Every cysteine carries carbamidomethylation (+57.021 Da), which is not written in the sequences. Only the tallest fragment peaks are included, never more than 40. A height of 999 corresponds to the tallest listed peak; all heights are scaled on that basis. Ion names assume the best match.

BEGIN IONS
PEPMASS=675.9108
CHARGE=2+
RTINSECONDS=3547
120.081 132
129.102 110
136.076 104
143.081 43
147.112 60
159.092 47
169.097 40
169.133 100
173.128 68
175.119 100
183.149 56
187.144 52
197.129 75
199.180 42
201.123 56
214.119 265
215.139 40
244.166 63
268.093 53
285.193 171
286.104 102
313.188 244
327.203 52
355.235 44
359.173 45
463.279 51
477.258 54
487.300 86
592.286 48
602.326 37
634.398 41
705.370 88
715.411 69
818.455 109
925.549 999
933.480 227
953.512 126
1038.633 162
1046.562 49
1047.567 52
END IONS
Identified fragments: 175.12: y1, 487.30: y4, 602.33: y5, 715.41: y6, 925.55: y8, 463.28: y8(2+), 1038.63: y9, 143.08: b2, 214.12: b3, 313.19: b4, 285.19: a4, 355.24: internal AAVI
Peptide: AAAVIPILDLAQR
Probability correct: 99%
Modified residues: none; Molecular formula: C61H107N17O17; Matched intensity: 52%; Order taken from the database: P6-I7, L10-Q12

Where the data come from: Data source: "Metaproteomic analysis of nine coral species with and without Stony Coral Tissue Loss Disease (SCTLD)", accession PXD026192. Experimental condition: organism: Pseudodiploria clivosa; material: coral nubbin (tissue with skeleton). The digestion used trypsin. Instrument | Orbitrap Fusion Lumos.